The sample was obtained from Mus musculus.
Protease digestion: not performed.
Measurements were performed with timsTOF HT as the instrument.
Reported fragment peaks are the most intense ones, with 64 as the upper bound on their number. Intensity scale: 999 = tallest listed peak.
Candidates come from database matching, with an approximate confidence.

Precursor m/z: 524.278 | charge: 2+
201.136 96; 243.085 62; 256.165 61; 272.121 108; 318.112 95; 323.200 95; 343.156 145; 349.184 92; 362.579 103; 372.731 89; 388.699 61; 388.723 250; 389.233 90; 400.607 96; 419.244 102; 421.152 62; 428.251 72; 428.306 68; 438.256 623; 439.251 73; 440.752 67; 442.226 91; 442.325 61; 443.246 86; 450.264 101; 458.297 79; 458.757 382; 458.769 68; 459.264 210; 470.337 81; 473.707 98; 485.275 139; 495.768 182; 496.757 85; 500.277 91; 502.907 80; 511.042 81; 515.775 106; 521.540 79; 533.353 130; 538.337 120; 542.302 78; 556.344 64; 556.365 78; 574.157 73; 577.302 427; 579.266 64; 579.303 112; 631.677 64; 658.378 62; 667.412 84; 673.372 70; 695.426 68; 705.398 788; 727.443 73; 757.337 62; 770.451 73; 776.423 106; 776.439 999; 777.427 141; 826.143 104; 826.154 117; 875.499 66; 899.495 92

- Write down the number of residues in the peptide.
  10 residues.

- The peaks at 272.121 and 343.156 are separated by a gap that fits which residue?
  With a residue mass of 71.037, alanine (A) matches the gap of 71.035.

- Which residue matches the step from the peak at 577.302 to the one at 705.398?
  Subtraction gives 128.096, which matches the residue mass of lysine (K) (128.095).

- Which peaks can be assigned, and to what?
    577.302 y(5)
  705.398 y(6)
  776.439 y(7)
  388.723 y(7)^2
  875.499 y(8)
  438.256 y(8)^2
  495.768 y(9)^2
  272.121 b(3)
  343.156 b(4)
  318.112 y(3)-H2O
  440.752 b(9)-H2O^2
  515.775 prec-NH3^2
  428.251 int(KLGE)

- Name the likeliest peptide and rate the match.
  GDVAKKLGEM
P(correct): 0.99

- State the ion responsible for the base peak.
  The ion y(7) gives the peak at m/z 776.439; it corresponds to the last 7 residues (AKKLGEM), charge 1+.

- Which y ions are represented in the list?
  y5, y6, y7, y8 and y9.

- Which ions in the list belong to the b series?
  b3 and b4.

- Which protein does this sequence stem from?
  High mobility group protein B1 (Hmgb1, P63158), residues 123 to 132 (other genes whose proteins hold it: 2).